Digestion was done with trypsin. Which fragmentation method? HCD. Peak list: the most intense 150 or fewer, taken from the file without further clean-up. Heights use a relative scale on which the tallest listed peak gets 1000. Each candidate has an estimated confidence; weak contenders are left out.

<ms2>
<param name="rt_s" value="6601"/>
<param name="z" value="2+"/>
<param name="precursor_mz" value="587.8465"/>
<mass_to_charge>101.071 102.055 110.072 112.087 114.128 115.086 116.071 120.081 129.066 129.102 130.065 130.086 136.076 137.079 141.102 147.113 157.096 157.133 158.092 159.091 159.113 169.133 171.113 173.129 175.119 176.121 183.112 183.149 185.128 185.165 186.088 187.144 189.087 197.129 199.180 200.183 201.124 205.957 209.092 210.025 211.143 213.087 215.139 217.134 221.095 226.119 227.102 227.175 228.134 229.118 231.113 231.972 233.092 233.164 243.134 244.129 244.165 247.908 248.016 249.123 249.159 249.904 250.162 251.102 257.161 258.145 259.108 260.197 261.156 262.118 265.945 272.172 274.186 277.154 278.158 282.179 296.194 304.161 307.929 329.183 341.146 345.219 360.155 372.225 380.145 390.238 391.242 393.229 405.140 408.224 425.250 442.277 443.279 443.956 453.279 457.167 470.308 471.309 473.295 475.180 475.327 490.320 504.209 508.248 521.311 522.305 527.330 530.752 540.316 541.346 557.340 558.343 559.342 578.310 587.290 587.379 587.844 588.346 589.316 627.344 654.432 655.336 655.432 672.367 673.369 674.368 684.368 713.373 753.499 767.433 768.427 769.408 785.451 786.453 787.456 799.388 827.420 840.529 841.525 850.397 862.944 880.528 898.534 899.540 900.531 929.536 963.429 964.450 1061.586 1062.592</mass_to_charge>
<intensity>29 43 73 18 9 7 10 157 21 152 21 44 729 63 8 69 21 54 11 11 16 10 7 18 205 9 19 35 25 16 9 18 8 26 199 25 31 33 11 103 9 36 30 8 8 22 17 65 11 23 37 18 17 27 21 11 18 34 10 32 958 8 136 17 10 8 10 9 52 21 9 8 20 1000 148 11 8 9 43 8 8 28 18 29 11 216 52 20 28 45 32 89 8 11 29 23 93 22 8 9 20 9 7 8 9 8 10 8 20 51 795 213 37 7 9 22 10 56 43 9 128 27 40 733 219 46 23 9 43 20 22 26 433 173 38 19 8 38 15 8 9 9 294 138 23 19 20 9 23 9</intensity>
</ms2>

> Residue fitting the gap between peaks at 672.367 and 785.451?
A gap of 113.084 fits leucine or isoleucine (L/I), residue mass 113.084.

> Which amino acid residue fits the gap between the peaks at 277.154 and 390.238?
Observed difference: 113.084. Matching residue: leucine or isoleucine (L/I). Residue mass: 113.084.

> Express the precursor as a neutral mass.
In daltons, 1173.678, from (m/z − 1.00728) × 2.

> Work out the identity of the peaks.
175.12,y_1
274.19,y_2
470.31,y_4
557.34,y_5
672.37,y_6
785.45,y_7
393.23,y_7^2
898.53,y_8
277.15,b_2
390.24,b_3
158.09,y_1-17
257.16,y_2-17
453.28,y_4-17
540.32,y_5-17
655.34,y_6-17
767.43,y_7-18
768.43,y_7-17
880.53,y_8-18
372.23,b_3-18
249.16,a_2
587.84,p^2
169.13,PV-28 internal
197.13,PV internal
199.18,LI-28 internal
201.12,IN(+0.98)-28 internal
227.18,LI internal
229.12,IN(+0.98) internal
296.19,PVV internal
112.09,immonium R-17
136.08,immonium Y
137.08,immonium Y 13C
176.12,y_1 13C
200.18,LI-28 internal 13C
250.16,a_2 13C
278.16,b_2 13C
391.24,b_3 13C
471.31,y_4 13C
558.34,y_5 13C
559.34,y_5 13C2
673.37,y_6 13C
674.37,y_6 13C2
786.45,y_7 13C
787.46,y_7 13C2
899.54,y_8 13C

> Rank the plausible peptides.
LYLIN(+0.98)SPVVR (confidence 0.99)

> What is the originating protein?
Isoleucine--tRNA ligase, cytoplasmic (IARS1, P41252), residues 625 to 634.